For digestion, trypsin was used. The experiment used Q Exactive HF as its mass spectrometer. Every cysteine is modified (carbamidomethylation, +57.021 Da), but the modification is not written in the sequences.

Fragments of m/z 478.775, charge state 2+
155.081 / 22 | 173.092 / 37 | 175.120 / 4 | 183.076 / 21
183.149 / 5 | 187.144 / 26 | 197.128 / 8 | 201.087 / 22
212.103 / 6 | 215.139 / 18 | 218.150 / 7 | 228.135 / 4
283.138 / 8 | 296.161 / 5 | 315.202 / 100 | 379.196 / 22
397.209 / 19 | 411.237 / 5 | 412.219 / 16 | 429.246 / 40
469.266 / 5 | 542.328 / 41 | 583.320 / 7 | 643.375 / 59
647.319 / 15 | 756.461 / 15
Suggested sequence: EALTINPAK
Est. probability: 99%
Mods: none; Molecular formula: C42H73N11O14; Theoretical neutral mass: 955.5338 Da; Explained intensity: 85%; Order not fixed by the main ion series: E1-A2, A8-K9
Fragment ions: 173.092 = a2, 183.076 = b2-H2O, 187.144 = LT-CO internal, 197.128 = LT-H2O internal, 201.087 = b2, 212.103 = NP internal, 215.139 = LT internal, 218.150 = y2, 228.135 = IN internal, 283.138 = NPA internal, 296.161 = b3-H2O, 315.202 = y3, 397.209 = b4-H2O, 411.237 = y4-H2O, 412.219 = y4-NH3, 429.246 = y4, 542.328 = y5, 643.375 = y6, 756.461 = y7